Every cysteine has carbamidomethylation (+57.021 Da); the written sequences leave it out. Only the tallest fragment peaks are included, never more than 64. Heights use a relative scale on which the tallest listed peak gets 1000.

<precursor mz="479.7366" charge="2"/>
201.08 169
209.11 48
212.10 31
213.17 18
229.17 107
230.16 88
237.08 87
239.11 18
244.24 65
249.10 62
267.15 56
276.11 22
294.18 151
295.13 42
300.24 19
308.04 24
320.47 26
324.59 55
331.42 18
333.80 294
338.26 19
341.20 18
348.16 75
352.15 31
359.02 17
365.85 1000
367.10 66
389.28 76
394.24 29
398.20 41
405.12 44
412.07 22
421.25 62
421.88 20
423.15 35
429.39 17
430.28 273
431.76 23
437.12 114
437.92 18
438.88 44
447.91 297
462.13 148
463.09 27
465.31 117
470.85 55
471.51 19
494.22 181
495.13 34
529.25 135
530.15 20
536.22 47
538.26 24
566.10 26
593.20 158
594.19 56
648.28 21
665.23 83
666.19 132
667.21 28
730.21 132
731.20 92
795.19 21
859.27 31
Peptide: VEHVAEM[+15.9949]K, probability 99%
Molecular formula: C40H67N11O14S; Theoretical neutral mass: 957.4590 Da; Precursor mass error: -0.3 ppm; From protein: Homoserine kinase (thrB, P04948); Residues: 240-247; Measured neutral mass: 957.459 Da
Matched peaks: a2 = 201.08; b2 = 229.17; y2-H2O = 276.11; y2 = 294.18; b3-H2O = 348.16; y6^2 = 365.85; y3-H2O = 405.12; y3 = 423.15; y7^2 = 430.28; b4 = 465.31; y4 = 494.22; y4 isotope = 495.13; b5 = 536.22; y5 = 593.20; y5 isotope = 594.19; b6 = 665.23; y6 = 730.21; y7 = 859.27

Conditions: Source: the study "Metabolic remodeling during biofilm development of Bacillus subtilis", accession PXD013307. The analysed material came from Bacillus subtilis subsp. subtilis NCIB 3610 = ATCC 6051 = DSM 10. Sample conditions: strain: NCIB 3610; material: pellicle biofilm cells; time: 28 h. The peptides result from digestion with trypsin. Spectra were acquired by HCD fragmentation. MS2 resolution: low (0.5 m/z tolerance).